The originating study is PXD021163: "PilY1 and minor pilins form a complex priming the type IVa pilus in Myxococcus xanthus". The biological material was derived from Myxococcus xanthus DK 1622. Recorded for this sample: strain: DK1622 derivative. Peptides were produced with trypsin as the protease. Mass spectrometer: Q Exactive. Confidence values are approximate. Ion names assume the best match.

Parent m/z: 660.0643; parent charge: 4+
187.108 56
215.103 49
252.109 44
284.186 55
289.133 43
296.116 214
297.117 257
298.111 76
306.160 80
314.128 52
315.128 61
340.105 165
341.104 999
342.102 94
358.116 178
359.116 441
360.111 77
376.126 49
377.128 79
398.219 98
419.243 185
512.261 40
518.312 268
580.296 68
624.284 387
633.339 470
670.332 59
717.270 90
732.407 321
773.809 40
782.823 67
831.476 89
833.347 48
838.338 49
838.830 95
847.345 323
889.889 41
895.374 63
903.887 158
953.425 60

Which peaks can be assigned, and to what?
306.160: y2 +MR | 419.243: y3 +L | 518.312: y4 +V | 633.339: y5 +D | 732.407: y6 +V | 831.476: y7 +V | 398.219: b3 +IFH | 512.261: b4 +N | 670.332: b6 +TG | 782.823: b14++ | 847.345: b15++ +E | 903.887: b16++ +L | 953.425: b17++ +V | 289.133: y2-NH3 | 838.338: b15-H2O++ | 838.830: b15-NH3++ | 895.374: b16-NH3++ | 187.108: int VD-CO | 215.103: int VD | 252.109: int HN

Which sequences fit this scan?
IFHNTGPDNDSDHNELVVDVLMR
Probability correct: 0.99
Other candidates: none

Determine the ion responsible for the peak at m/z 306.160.
It is y2 at m/z 306.160: the last 2 residues (MR), charge 1+.

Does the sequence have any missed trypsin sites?
Missed sites: 0.

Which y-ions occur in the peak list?
y2, y3, y4, y5, y6 and y7.